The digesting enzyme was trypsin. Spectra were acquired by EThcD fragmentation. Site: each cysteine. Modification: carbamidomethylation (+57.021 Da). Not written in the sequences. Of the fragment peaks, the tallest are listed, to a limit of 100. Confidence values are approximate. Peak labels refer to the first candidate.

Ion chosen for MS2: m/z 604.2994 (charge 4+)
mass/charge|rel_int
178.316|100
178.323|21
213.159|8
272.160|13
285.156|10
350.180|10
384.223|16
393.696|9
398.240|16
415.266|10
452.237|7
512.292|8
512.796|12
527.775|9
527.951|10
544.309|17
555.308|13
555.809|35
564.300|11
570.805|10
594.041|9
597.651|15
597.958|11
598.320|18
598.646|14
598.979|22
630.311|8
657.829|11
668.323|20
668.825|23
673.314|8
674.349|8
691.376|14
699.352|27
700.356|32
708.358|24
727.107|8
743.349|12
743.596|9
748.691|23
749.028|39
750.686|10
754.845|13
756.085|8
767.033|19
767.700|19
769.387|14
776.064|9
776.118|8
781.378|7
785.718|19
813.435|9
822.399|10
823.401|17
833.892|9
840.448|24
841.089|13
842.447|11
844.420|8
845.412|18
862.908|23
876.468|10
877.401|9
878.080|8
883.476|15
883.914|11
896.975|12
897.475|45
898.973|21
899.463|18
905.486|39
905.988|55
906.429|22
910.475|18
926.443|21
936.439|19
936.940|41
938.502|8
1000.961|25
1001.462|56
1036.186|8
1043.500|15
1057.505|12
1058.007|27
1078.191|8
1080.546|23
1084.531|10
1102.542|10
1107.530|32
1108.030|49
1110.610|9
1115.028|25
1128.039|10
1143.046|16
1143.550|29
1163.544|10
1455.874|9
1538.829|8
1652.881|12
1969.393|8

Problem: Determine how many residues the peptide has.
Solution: Length: 20 residues.

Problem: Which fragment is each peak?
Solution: y18^3 748.69, z5 564.30, z7 +LY 840.45, z11^2 668.32, z14^2 +NQF 862.91, z15^2 +F 936.44, z16^2 +E 1000.96, z17^2 +L 1057.51, z18^3 +N 743.35, z19^3 +A 767.03, b3 +VAN 285.16, b4 +L 398.24, b6 +EF 674.35, c4 415.27, c5 +E 544.31, c6 +F 691.38, c9 +NQF 1080.55, c11^2 +HP 657.83, c12^2 +T 708.36, c15^2 +CLY 926.44, c17^2 +HP 1043.50, c18^2 +Q 1107.53, c19^2 +A 1143.05, z11^2 iso1 668.83, y18^3 iso1 749.03, z15^2 iso1 936.94, z16^2 iso1 1001.46, z17^2 iso1 1058.01, c18^2 iso1 1108.03, c19^2 iso1 1143.55

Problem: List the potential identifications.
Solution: VANLEFNQFHPTCLYHPQAK [99%]

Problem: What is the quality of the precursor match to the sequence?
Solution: Since the calculated m/z is 604.2982, the error works out to +2.0 ppm.

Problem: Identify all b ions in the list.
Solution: b3, b4 and b6.

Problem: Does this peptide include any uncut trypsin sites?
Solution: No missed sites.